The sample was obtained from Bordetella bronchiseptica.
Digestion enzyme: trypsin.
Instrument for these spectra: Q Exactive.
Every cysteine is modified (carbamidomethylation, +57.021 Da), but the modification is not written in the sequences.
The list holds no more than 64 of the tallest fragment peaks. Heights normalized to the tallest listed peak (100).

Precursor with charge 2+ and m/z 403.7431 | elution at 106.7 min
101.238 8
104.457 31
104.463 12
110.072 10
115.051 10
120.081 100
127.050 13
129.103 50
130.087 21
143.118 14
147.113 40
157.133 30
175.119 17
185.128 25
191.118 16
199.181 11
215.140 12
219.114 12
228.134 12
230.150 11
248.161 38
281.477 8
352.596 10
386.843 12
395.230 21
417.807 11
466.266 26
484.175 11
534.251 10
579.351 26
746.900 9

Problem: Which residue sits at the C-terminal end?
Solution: K = lysine.

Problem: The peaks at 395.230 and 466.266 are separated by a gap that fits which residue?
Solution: Between the peaks lies a gap of 71.036, matching alanine (A), for which the residue mass is 71.037.

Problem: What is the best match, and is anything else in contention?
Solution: GGIIAFTK
Match confidence: near certain, 99%

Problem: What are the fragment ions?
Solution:
- F immonium, 120.081
- y1-H2O, 129.103
- y1, 147.113
- y2, 248.161
- internal IA-CO, 157.133
- y4, 466.266
- y5, 579.351
- internal IA, 185.128
- y3, 395.230
- y1-NH3, 130.087
- internal AF-CO, 191.118
- b3, 228.134
- internal AF, 219.114
- y2-H2O, 230.150
- b2, 115.051

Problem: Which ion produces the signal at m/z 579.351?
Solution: The peak at m/z 579.351 is assigned to y5, which represents the last 5 residues (IAFTK), charge 1+.

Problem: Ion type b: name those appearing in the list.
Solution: b2 and b3.